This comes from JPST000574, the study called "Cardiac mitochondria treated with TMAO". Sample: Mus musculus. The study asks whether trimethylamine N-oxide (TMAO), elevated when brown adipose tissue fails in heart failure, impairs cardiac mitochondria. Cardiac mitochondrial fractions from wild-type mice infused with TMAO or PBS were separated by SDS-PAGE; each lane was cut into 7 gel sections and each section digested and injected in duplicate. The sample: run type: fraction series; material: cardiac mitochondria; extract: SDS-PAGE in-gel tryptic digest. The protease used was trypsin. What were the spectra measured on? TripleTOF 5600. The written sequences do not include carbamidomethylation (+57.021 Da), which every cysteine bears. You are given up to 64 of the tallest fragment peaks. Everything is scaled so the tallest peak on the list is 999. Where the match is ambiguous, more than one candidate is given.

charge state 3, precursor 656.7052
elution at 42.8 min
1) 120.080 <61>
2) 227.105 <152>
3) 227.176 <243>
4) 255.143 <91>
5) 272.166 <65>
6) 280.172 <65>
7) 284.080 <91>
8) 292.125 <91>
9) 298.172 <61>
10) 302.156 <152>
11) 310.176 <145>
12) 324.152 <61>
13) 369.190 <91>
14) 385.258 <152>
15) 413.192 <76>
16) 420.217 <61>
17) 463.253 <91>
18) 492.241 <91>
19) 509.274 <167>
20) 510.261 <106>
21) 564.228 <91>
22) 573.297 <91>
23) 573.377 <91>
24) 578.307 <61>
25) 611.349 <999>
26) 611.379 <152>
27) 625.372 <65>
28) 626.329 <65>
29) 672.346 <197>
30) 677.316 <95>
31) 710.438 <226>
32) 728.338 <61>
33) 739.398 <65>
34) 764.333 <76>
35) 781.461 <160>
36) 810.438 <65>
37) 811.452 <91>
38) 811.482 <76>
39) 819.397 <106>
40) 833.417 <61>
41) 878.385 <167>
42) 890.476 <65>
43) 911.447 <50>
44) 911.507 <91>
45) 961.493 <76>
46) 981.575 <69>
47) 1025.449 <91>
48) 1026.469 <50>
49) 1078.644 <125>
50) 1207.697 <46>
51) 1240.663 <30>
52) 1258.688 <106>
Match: LLAPGFYQPSLAVPELPR
Assignment confidence: strong, 90%
Modified residues: none
Chemical formula: C94H146N22O24
Precursor mass error: +2.9 ppm
Intensity explained: 35%
Source protein: Mitochondrial coenzyme A diphosphatase NUDT8 (Nudt8, Q9CR24)
Residues: 192-209
Precursor neutral mass: 1967.094 Da
Order not fixed by the main ion series: A3-Q8, S10-L11, P14-E15, L16-R18
Peaks accounted for:
385.258 y3 +LPR
611.349 y5 +PE
781.461 y7 +AV
981.575 y9 +SL
1078.644 y10 +P
227.176 b2 +LL
890.476 b8
1258.688 b12
255.143 y2-NH3
1240.663 b12-H2O
120.080 imm F